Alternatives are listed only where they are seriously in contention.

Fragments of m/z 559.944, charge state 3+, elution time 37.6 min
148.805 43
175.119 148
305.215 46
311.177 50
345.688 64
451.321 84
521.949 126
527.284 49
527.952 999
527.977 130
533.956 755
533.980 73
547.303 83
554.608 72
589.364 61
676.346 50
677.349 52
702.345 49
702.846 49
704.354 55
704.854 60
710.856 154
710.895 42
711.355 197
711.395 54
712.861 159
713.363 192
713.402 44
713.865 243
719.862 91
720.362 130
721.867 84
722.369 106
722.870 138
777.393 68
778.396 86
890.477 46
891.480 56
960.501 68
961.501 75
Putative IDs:
#1 [TMTpro]-C[Carbamidomethyl]RS[Phospho]LTEVC[Carbamidomethyl]LR [fairly confident]
Calculated mass: 1676.8064 Da
Intensity explained: 12%
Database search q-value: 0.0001
Organism: Mus musculus
Measured neutral mass: 1676.810 Da
Stretches of unproven order: C1-R2, V7-L9
Explained peaks: 175.12 (y1) | 547.30 (y4) | 777.39 (y6) | 345.69 (b3-H3PO4++) | 311.18 (b2++) | 676.35 (y5) | 527.28 (precursor-H3PO4+++) | 890.48 (y7) | 305.22 (whole tag)

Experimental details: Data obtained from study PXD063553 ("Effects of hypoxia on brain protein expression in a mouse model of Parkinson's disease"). Species of origin: Mus musculus. The sample: strain: C57BL/6J; material: substantia nigra; extract: phosphopeptide enrichment (Fe-NTA); method: TMTpro multiplex, Orbitrap LC-MS/MS; mixed conditions: alpha-synuclein monomer or preformed fibril injection, normoxia (21% oxygen) or hypoxia (11% oxygen). For digestion, trypsin was used. Peptides were fragmented with HCD.